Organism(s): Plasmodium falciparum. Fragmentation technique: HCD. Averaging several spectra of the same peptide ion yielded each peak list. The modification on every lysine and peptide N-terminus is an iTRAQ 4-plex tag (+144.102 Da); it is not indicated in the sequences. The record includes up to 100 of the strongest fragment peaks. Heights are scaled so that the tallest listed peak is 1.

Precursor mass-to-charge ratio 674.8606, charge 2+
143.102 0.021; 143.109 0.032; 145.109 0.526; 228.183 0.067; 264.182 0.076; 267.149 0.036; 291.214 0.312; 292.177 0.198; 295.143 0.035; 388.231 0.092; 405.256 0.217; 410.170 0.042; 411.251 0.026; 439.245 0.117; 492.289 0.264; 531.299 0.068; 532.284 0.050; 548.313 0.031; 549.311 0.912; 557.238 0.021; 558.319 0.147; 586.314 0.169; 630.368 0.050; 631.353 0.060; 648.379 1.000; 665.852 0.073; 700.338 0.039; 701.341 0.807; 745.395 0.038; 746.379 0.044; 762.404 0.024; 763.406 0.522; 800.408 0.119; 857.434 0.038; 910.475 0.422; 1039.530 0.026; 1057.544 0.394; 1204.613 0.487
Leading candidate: FFFDVGSNK
Certainty: 99%
Modifications: only the fixed ones
Elemental formula: C59[13C]6H93N13[15N]2O16
Matched intensity: 90%
Backbone bonds with an ion: 8 of 8
Peak identities: y5 (648.379); y4 (549.311); b4 (701.341); whole tag (145.109); y6 (763.406); y7 (910.475); y8 (1057.544); y1 (291.214); y3 (492.289); y2 (405.256); b1 (292.177); b3 (586.314); a3 (558.319); b5 (800.408); b2 (439.245); y2-NH3 (388.231); a1 (264.182); parent-H2O++ (665.852); y4-H2O (531.299); y5-NH3 (631.353); y4-NH3 (532.284); y5-H2O (630.368); y6-NH3 (746.379); internal FFD (410.170); b6 (857.434); y6-H2O (745.395); internal FF-CO (267.149); internal FF (295.143); a2 (411.251); y8-H2O (1039.530)